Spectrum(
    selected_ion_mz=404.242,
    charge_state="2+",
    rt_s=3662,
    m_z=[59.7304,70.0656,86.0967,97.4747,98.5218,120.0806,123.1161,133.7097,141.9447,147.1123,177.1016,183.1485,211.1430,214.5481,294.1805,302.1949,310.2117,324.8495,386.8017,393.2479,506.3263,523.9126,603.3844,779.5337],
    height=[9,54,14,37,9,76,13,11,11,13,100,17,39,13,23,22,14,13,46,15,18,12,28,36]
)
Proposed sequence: GFPLVFK
Probability: 99%
PTMs: none; Monoisotopic mass: 806.4691 Da; Share of listed intensity explained: 67%; Source protein: Uncharacterized protein (GSPATT00029375001, A0BJN0); Position in protein: 168-174; Observed mass: 806.469 Da; Order taken from the database: G1-F2
Fragment assignments:
- 70.07: imm(P)
- 86.10: imm(L/I)
- 120.08: imm(F)
- 147.11: y1
- 177.10: a2
- 183.15: internal PL-CO
- 211.14: internal PL
- 294.18: y2
- 302.19: y5++
- 310.21: internal PLV
- 393.25: y3
- 506.33: y4
- 603.38: y5

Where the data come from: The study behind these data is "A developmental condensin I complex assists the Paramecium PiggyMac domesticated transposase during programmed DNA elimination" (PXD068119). Organism: Paramecium tetraurelia. Cleaved with trypsin. The instrument used was timsTOF Pro 2.